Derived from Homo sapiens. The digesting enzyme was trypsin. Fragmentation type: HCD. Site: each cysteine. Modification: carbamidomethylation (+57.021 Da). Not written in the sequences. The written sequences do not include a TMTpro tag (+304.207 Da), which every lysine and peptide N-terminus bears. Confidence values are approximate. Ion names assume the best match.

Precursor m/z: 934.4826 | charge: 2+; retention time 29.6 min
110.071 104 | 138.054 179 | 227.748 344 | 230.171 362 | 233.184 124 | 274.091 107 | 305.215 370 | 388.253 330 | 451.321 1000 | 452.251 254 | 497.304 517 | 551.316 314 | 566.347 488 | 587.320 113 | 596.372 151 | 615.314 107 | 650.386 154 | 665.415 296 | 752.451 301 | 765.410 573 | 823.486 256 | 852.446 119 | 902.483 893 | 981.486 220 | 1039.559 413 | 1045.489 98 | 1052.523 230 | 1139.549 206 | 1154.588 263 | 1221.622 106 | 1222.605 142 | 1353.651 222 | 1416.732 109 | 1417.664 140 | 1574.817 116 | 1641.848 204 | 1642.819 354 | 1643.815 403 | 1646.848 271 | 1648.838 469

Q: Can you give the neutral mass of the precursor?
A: It is 1866.951 Da, since (m/z − 1.00728) × 2 gives that value.

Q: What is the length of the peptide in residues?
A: Peptide length = 11 residues.

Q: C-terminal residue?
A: Lysine [K].

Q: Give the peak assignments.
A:
ion	m/z
whole tag	305.215
y1	451.321
b1	452.251
b2-CH4SO	551.316
y2	566.347
a2	587.320
b2	615.314
b3-CH4SO	650.386
y3	665.415
y4	752.451
b4-CH4SO	765.410
y5	823.486
b5-CH4SO	852.446
prec-CH4SO++	902.483
b6-CH4SO	981.486
y7	1039.559
b6	1045.489
b7-CH4SO	1052.523
b8-CH4SO	1139.549
y8	1154.588
b10-CH4SO	1353.651
y10	1416.732
b10	1417.664

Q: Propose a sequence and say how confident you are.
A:
#1 M(+15.99)YVDSEASVDK 99%

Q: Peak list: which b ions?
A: b1, b2, b6 and b10.

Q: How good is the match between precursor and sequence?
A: -1.3 ppm, based on a calculated m/z of 934.4838.